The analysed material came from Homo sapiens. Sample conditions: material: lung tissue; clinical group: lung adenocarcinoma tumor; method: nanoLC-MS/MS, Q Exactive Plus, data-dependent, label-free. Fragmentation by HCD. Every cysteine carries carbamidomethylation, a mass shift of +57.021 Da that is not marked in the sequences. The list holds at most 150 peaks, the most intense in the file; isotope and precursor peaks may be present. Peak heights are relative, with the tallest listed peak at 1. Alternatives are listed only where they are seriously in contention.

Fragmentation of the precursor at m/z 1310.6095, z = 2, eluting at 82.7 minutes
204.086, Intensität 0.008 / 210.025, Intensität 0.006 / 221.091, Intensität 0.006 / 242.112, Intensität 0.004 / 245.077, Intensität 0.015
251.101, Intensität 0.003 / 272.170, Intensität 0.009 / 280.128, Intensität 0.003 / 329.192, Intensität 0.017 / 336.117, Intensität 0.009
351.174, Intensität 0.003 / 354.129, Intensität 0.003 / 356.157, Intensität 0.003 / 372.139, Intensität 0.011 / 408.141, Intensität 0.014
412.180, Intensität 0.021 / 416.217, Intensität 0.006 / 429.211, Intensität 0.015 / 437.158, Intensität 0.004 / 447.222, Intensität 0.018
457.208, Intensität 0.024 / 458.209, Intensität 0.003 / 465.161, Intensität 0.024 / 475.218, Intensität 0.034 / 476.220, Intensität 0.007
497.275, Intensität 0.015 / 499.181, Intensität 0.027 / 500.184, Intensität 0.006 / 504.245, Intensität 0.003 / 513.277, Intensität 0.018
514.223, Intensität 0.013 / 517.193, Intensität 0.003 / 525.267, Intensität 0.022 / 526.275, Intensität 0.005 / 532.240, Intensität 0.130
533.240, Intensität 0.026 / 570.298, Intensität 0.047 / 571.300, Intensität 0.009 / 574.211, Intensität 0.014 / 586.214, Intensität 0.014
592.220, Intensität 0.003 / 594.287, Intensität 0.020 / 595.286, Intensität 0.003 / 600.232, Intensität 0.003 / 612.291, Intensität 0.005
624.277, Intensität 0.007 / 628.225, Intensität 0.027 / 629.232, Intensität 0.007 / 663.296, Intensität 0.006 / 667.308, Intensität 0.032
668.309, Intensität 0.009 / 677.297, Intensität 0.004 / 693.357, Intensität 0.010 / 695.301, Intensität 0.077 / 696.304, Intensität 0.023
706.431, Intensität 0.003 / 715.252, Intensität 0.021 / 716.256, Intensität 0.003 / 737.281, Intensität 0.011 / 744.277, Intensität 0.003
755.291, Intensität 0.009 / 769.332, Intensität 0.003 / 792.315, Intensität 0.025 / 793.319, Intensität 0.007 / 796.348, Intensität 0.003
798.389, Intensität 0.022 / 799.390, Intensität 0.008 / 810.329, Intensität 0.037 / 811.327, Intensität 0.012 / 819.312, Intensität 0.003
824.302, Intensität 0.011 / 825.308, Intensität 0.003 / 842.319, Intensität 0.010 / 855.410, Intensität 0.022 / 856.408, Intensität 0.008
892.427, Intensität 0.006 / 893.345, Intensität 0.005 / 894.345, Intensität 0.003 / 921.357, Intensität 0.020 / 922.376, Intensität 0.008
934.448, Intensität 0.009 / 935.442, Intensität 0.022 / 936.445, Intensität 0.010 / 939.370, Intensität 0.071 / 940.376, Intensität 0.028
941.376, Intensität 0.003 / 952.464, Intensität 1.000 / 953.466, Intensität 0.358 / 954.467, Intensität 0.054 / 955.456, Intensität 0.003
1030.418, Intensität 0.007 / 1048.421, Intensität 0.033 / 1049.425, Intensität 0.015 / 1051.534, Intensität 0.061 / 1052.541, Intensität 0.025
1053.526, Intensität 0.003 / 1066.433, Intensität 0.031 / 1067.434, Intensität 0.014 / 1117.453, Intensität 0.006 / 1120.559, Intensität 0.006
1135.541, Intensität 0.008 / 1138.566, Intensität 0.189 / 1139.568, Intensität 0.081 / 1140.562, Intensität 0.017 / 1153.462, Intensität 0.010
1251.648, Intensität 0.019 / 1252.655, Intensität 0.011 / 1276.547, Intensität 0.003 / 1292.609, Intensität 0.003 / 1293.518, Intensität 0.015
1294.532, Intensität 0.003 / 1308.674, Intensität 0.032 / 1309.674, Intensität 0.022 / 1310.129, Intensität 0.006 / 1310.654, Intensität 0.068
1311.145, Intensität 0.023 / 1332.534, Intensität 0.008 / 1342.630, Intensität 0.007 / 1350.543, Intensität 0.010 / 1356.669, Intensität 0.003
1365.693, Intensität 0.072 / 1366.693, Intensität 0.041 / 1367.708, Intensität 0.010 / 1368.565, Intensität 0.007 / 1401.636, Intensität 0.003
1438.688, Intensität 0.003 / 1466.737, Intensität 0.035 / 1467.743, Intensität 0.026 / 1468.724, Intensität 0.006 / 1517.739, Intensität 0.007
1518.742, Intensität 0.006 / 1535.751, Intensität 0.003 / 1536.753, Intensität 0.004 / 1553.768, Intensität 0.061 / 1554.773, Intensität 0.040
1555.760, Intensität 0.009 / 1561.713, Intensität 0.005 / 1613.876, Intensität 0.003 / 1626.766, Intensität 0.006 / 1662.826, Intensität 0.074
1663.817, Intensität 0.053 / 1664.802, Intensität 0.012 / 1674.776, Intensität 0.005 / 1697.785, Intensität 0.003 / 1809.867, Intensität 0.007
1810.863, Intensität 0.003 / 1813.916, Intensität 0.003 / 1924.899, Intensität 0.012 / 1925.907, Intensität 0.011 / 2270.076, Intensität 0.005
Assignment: (pyro)-QLSYGYDEKSTGGISVPGPMGPSGPR
Certainty: fairly high
Modified residues: cyclisation to pyroglutamate on the N-terminus
Elemental formula: C114H174N30O39S
Theoretical neutral mass: 2619.2275 Da
Share of listed intensity explained: 78%
Backbone bonds with an ion: 19 of 25
Source protein: Collagen alpha-1(I) chain (COL1A1, P02452)
Neutral mass: 2619.204 Da
Order not fixed by the main ion series: Q1-Y4, P19-M20, P22-S23, P25-R26
Assigned peaks:
221.09 → internal YG
242.11 → internal GPS
245.08 → internal DE
251.10 → internal SY
272.17 → y2
329.19 → y3
336.12 → internal GYD
408.14 → internal YDE
447.22 → a4
457.21 → b4-H2O
458.21 → b4-H2O M+1
465.16 → internal GYDE
475.22 → b4
476.22 → b4 M+1
499.18 → internal YGYD
500.18 → internal YGYD M+1
504.25 → a5
513.28 → y5
514.22 → b5-H2O
532.24 → b5
533.24 → b5 M+1
570.30 → y6
571.30 → y6 M+1
667.31 → a6
668.31 → a6 M+1
677.30 → b6-H2O
695.30 → b6
696.30 → b6 M+1
792.32 → b7-H2O
793.32 → b7-H2O M+1
798.39 → y8
799.39 → y8 M+1
810.33 → b7
811.33 → b7 M+1
855.41 → y9
856.41 → y9 M+1
921.36 → b8-H2O
934.45 → y10-H2O
935.44 → y10-NH3
936.45 → y10-NH3 M+1
939.37 → b8
940.38 → b8 M+1
941.38 → b8 M+2
952.46 → y10
953.47 → y10 M+1
954.47 → y10 M+2
1051.53 → y11
1052.54 → y11 M+1
1120.56 → y12-H2O
1138.57 → y12
1139.57 → y12 M+1
1140.56 → y12 M+2
1251.65 → y13
1252.66 → y13 M+1
1308.67 → y14
1309.67 → y14 M+1
1365.69 → y15
1366.69 → y15 M+1
1367.71 → y15 M+2
1466.74 → y16
1467.74 → y16 M+1
1535.75 → y17-H2O
1536.75 → y17-NH3
1553.77 → y17
1554.77 → y17 M+1